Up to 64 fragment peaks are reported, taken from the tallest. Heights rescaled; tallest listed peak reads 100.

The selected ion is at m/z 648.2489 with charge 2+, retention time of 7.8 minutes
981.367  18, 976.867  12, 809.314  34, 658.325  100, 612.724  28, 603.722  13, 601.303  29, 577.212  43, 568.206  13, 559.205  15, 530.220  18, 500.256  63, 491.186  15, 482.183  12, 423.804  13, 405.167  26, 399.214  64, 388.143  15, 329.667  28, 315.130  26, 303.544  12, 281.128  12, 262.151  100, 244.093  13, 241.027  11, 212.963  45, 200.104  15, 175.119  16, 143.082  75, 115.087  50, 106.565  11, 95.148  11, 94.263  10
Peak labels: y1 +R = 175.119, y2 +S = 262.151, y3 +H = 399.214, y4 +T = 500.256, y5 +T = 601.303, y6 +G = 658.325, y6^2 = 329.667, y7 +C(triox) = 809.314, y7^2 = 405.167, y9 +GD = 981.367, y9^2 = 491.186, y11^2 +GD = 577.212, y12^2 +A = 612.724, b2 +AA = 143.082, b3 +G = 200.104, b4 +D = 315.130, y9-H2O^2 = 482.183, y11-H2O^2 = 568.206, y12-H2O^2 = 603.722, a2 = 115.087, internal-AGD = 244.093
Leading candidate: AAGDGDC(triox)GTTHSR, highly likely, 90%
Mods: trioxidation on C7
Molecular formula: C46H74N18O24S
Monoisotopic mass: 1294.4844 Da
Matched intensity: 81%
Backbone bonds with an ion: 11 of 12
Source protein: Triokinase/FMN cyclase (TKFC, Q58DK4)
Protein positions: 398-410
Species: Bos taurus
Neutral mass: 1294.483 Da

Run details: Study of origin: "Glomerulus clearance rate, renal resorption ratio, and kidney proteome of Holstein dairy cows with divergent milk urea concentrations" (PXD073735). In terms of species, the sample is from Bos taurus. Sample conditions: strain: German Holstein; material: kidney cortex and medulla; medium: total mixed ration, 15% crude protein. Protease: trypsin. Instrument: Q Exactive HF.